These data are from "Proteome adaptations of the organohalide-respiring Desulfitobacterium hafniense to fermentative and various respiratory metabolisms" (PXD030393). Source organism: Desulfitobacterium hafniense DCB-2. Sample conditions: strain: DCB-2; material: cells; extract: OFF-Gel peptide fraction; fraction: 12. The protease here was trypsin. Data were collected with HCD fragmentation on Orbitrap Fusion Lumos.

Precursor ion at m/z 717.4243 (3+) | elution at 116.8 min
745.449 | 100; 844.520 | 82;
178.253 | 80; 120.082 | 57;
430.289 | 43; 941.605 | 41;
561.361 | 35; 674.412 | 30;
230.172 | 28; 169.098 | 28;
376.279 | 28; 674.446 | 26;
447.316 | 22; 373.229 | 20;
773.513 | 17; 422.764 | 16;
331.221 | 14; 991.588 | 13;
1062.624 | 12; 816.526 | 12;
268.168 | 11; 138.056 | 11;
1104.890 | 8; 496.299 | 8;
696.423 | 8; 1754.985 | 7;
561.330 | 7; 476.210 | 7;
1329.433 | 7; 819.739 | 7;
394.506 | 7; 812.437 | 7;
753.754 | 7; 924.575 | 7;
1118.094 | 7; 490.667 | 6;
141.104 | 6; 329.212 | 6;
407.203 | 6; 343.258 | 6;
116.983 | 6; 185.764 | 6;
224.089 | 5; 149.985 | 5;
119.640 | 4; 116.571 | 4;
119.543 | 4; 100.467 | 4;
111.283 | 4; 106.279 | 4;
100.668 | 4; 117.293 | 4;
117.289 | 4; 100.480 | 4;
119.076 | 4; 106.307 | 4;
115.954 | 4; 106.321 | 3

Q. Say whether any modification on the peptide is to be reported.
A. Yes, this peptide has a TMT 6/10/11-plex tag on the N-terminus, oxidation on M9 and a TMT 6/10/11-plex tag on K16.

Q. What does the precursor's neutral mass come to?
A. A neutral mass of 2149.251 Da follows from (m/z − 1.00728) × 3.

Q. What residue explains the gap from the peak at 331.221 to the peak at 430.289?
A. The gap equals 99.068 and corresponds to valine (V), which has a residue mass of 99.068.

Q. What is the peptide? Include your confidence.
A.
  [TMT6plex]-TVPFAVFAM[Oxidation]PAVINAK[TMT6plex] (99%)

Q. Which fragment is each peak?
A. {"745.45": "b5", "844.52": "b6", "120.08": "imm(F)", "430.29": "b2", "941.61": "y7", "561.36": "y3", "674.41": "b4", "230.17": "cleaved tag", "169.10": "int(PA)", "376.28": "y1", "674.45": "y4", "447.32": "y2", "773.51": "y5", "331.22": "b1", "991.59": "b7", "1062.62": "b8", "816.53": "a6", "268.17": "int(PAV)", "924.58": "y7-NH3", "141.10": "int(PA-CO)", "329.21": "y4-NH3++"}